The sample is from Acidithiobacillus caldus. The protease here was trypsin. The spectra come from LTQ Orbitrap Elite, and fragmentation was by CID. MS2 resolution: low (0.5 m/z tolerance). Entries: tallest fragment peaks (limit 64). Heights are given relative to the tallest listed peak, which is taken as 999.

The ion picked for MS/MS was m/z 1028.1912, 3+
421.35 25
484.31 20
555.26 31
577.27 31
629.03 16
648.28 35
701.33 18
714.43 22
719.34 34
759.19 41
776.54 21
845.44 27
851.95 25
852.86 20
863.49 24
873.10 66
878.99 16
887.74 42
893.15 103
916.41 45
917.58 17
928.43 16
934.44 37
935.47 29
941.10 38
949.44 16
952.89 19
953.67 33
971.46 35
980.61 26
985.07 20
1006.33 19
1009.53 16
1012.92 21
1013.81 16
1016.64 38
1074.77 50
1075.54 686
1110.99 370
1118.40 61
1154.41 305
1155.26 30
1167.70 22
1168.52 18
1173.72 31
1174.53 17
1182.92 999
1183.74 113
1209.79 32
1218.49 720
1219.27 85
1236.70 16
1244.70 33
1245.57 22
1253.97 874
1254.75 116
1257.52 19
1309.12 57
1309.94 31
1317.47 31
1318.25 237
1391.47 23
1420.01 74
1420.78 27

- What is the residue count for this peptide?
  Number of residues: 29.

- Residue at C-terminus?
  Arginine (R).

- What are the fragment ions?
  971.46 = y9; 851.95 = y15^2+; 1075.54 = y19^2+; 1110.99 = y20^2+; 1154.41 = y21^2+; 1182.92 = y22^2+; 1218.49 = y23^2+; 1253.97 = y24^2+; 577.27 = b5; 648.28 = b6; 719.34 = b7; 863.49 = b9; 934.44 = b10; 1244.70 = y24-18^2+; 845.44 = b9-18; 916.41 = b10-18; 917.58 = b10-18 M+1

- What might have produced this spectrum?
  MLGFQAAGSAPFMAGEFIREPETIATAIR
Certainty: 0.99

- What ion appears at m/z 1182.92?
  The ion y22^2+ accounts for m/z 1182.92: the last 22 residues (GSAPFMAGEFIREPETIATAIR), charge 2+.